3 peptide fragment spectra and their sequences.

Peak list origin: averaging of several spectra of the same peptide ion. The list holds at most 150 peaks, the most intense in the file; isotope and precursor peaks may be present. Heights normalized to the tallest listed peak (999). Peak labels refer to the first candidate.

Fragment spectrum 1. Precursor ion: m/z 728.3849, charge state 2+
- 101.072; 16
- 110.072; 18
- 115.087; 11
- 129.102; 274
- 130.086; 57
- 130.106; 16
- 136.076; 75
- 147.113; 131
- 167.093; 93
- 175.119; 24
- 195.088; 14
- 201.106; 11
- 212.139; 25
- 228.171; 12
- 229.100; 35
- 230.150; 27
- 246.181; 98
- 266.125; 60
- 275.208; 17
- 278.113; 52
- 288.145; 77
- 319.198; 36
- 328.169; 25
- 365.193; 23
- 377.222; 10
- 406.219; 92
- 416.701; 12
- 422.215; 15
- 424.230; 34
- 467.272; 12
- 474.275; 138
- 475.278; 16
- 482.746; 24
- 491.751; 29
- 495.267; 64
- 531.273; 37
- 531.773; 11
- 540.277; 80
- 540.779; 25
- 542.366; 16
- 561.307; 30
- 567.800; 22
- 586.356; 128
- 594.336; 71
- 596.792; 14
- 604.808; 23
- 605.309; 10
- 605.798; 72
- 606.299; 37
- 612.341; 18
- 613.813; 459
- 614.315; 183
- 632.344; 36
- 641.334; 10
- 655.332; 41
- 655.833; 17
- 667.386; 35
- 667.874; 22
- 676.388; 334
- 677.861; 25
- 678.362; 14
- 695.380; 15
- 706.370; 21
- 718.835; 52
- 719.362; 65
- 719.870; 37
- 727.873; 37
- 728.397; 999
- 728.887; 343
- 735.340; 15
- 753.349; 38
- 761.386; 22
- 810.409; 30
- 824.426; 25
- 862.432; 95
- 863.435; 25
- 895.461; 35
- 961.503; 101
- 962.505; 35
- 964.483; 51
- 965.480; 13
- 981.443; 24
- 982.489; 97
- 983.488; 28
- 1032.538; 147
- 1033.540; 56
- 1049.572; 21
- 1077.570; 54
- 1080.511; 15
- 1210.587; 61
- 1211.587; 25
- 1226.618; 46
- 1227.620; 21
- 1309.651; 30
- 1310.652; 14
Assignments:
147.113,y1
246.181,y2
377.222,y3
474.275,y4
561.307,y5
632.344,y6
761.386,y7
862.432,y8
961.503,y9
1032.538,y10
1226.618,y11
613.813,y11^2
677.861,y12^2
230.150,b2
424.230,b3
495.267,b4
594.336,b5
695.380,b6
824.426,b7
895.461,b8
982.489,b9
491.751,b9^2
540.277,b10^2
1210.587,b11
605.798,b11^2
1309.651,b12
655.332,b12^2
129.102,y1-H2O
130.086,y1-NH3
228.171,y2-H2O
604.808,y11-H2O^2
212.139,b2-H2O
406.219,b3-H2O
964.483,b9-H2O
482.746,b9-H2O^2
531.273,b10-H2O^2
596.792,b11-H2O^2
467.272,a4
667.386,a6
201.106,int. PM-CO
229.100,int. PM
266.125,int. H[Carbamidomethyl]A
328.169,int. PMV
365.193,int. H[Carbamidomethyl]AV
110.072,imm. H
130.106,y1-H2O M+1
475.278,y4 M+1
531.773,b10-H2O^2 M+1
540.779,b10^2 M+1
605.309,y11-H2O^2 M+1
606.299,b11^2 M+1
614.315,y11^2 M+1
655.833,b12^2 M+1
678.362,y12^2 M+1
863.435,y8 M+1
962.505,y9 M+1
965.480,b9-H2O M+1
983.488,b9 M+1
1033.540,y10 M+1
1211.587,b11 M+1
1227.620,y11 M+1
1310.652,b12 M+1
Rank 1: TKH[Carbamidomethyl]AVTEASPMVK [0.99]

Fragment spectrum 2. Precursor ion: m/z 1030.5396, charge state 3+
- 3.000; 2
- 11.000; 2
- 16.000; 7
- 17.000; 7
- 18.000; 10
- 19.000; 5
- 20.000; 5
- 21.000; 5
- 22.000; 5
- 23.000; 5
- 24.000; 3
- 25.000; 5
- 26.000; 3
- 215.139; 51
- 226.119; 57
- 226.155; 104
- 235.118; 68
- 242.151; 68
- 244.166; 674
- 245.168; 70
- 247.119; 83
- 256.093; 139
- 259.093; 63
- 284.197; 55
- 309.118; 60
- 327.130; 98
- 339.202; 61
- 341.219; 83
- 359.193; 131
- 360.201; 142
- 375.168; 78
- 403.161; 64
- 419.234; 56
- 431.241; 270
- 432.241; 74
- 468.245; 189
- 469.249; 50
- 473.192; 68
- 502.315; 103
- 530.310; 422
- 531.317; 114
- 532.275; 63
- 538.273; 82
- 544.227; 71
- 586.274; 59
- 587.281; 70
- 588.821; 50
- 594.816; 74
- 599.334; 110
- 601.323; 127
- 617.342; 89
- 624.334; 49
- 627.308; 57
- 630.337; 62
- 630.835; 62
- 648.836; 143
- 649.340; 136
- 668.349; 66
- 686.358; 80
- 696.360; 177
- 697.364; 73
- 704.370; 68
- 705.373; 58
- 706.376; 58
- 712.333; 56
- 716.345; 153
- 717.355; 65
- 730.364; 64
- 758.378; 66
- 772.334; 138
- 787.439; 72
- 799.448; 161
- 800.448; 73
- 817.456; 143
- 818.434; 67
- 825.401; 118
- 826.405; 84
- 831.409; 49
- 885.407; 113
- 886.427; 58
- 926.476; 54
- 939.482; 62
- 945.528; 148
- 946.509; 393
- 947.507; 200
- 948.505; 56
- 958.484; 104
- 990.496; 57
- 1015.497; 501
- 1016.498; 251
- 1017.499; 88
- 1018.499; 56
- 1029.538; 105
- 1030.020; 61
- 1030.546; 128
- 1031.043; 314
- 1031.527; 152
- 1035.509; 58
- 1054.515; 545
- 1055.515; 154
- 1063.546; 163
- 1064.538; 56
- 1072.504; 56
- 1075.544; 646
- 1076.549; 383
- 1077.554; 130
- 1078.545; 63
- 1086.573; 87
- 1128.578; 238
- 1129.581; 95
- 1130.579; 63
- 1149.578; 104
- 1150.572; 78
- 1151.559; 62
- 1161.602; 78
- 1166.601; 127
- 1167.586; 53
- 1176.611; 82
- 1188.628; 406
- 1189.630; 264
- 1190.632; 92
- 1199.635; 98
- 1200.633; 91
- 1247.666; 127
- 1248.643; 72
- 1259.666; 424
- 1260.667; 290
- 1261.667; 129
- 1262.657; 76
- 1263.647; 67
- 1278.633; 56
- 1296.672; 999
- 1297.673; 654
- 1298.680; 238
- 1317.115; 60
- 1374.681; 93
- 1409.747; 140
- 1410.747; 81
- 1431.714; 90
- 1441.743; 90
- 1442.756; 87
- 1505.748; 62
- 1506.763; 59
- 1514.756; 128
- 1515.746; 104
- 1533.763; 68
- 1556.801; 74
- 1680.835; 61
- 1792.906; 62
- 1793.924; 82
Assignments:
244.166,y2
359.193,y3
601.323,y5
716.345,y6
958.484,y8
1015.497,y9
1128.578,y10
1199.635,y11
1296.672,y12
648.836,y12^2
1409.747,y13
1556.801,y14
235.118,b2
419.234,b4
1063.546,b10
532.275,b10^2
1533.763,b15
1680.835,b16
1793.924,b17
226.155,y2-H2O
1278.633,y12-H2O
696.360,y13-H2O^2
787.439,b8-H2O
758.378,b15-H2O^2
1030.546,precursor^3
242.151,int. AIG
284.197,int. LAV
339.202,int. PAIG
468.245,int. PAIGE
473.192,int. DELD
245.168,y2 M+1
469.249,int. PAIGE M+1
649.340,y12^2 M+1
717.355,y6 M+1
1016.498,y9 M+1
1017.499,y9 M+2
1018.499,y9 M+3
1064.538,b10 M+1
1129.581,y10 M+1
1130.579,y10 M+2
1200.633,y11 M+1
1297.673,y12 M+1
1298.680,y12 M+2
1410.747,y13 M+1
Rank 1: HPLAVSSLEEL[Methyl]ANGTFLPAIGEIDELDPK [0.99]

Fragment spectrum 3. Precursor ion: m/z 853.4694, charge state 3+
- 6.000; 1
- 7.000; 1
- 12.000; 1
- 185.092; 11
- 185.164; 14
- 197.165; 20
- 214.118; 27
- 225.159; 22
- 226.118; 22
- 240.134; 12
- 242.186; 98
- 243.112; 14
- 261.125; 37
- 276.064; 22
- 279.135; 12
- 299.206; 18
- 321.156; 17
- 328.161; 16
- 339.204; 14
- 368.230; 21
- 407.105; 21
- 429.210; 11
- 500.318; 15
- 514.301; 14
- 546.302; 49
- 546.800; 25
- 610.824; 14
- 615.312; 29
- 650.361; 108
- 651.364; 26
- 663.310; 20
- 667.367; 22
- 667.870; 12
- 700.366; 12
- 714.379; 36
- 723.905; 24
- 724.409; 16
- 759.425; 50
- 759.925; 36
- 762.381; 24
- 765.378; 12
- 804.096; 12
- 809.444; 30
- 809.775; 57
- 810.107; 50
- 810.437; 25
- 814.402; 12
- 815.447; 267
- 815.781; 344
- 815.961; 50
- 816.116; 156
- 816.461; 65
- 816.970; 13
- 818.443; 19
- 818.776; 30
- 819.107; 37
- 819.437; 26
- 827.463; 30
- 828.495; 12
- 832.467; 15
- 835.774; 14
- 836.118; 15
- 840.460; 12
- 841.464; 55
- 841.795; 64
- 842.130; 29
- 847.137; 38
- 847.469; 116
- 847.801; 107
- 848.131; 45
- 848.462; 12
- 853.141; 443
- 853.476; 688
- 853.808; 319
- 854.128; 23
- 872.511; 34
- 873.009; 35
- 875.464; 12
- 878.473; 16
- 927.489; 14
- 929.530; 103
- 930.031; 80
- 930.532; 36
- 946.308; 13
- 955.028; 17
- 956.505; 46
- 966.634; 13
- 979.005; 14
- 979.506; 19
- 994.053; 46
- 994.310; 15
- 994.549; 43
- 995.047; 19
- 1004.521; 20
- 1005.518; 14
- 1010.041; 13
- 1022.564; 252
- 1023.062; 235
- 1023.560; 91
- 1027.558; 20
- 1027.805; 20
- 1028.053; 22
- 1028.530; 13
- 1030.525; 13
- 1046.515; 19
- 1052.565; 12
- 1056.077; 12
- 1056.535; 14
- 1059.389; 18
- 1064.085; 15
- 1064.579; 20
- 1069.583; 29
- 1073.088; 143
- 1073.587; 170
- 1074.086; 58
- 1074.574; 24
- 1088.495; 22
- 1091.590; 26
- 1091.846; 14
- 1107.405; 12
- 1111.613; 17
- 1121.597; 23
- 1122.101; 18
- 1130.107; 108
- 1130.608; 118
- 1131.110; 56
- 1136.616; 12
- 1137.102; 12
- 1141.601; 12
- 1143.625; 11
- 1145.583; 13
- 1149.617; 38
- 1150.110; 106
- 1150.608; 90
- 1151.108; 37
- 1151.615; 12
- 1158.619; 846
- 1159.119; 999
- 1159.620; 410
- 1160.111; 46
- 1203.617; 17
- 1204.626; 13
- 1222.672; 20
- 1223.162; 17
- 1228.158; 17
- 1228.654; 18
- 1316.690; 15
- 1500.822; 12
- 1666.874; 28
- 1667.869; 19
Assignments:
650.361,y5
878.473,y7
1091.590,y9
546.302,y9^2
610.824,y10^2
667.367,y11^2
723.905,y12^2
759.425,y13^2
815.961,y14^2
872.511,y15^2
929.530,y16^2
994.053,y17^2
1022.564,y18^2
1073.088,y19^2
815.781,y22^3
242.186,b2
299.206,b3
955.028,b18^2
321.156,y2-NH3
1074.574,y9-NH3
1203.617,y10-NH3
1316.690,y11-NH3
1500.822,y13-NH3
1064.085,y19-H2O^2
1121.597,y20-H2O^2
1150.110,y21-H2O^2
225.159,b2-NH3
1052.565,b20-H2O^2
847.469,precursor-H2O^3
853.476,precursor^3
546.800,y9^2 M+1
651.364,y5 M+1
667.870,y11^2 M+1
724.409,y12^2 M+1
759.925,y13^2 M+1
816.116,y22^3 M+1
816.461,y22^3 M+2
847.801,precursor-H2O^3 M+1
848.131,precursor-H2O^3 M+2
848.462,precursor-H2O^3 M+3
853.808,precursor^3 M+1
873.009,y15^2 M+1
930.031,y16^2 M+1
930.532,y16^2 M+2
994.549,y17^2 M+1
995.047,y17^2 M+2
1023.062,y18^2 M+1
1023.560,y18^2 M+2
1064.579,y19-H2O^2 M+1
1073.587,y19^2 M+1
1074.086,y19^2 M+2
1122.101,y20-H2O^2 M+1
1150.608,y21-H2O^2 M+1
1151.108,y21-H2O^2 M+2
1151.615,y21-H2O^2 M+3
1204.626,y10-NH3 M+1
Rank 1: LKGN[Deamidated]TGENLLALLEGRLDNVVYR [0.99]

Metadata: Species sampled: Escherichia coli. The technique used to fragment the peptides was HCD.